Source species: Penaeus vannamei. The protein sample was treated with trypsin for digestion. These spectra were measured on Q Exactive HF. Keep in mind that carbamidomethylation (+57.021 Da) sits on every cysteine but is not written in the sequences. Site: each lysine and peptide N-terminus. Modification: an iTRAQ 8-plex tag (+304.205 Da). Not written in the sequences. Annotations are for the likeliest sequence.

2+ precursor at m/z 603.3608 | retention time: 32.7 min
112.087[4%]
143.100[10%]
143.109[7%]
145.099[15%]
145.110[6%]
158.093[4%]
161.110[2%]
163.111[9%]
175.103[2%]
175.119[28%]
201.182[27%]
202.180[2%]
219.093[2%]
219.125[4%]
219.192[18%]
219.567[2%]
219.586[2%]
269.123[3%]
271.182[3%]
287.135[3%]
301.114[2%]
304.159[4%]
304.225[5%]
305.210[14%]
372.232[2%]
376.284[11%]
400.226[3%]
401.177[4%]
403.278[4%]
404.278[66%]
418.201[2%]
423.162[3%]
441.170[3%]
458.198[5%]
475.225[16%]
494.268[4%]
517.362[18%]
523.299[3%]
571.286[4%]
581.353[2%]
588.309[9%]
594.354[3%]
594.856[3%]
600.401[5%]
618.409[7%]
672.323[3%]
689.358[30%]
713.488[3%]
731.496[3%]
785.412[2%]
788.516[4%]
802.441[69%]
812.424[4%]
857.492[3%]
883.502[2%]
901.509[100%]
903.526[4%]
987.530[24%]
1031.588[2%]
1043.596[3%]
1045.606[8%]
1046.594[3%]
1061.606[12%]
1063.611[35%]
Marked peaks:
mz,ion
175.12,y(1)
304.16,y(2)
418.20,y(3)
475.23,y(4)
588.31,y(5)
689.36,y(6)
802.44,y(7)
404.28,b(1)
517.36,b(2)
618.41,b(3)
731.50,b(4)
788.52,b(5)
1031.59,b(7)
158.09,y(1)-NH3
287.14,y(2)-NH3
401.18,y(3)-NH3
458.20,y(4)-NH3
571.29,y(5)-NH3
672.32,y(6)-NH3
785.41,y(7)-NH3
600.40,b(3)-H2O
713.49,b(4)-H2O
376.28,a(1)
594.35,prec-H2O++
594.86,prec-NH3++
301.11,internal GNE
112.09,R-NH3 immonium
305.21,tag ion
ID: VITIGNER, 0.99
PTMs: only the fixed ones
Calculated monoisotopic mass: 1204.7082 Da
Intensity explained: 49%
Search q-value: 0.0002
Order not fixed by the main ion series: none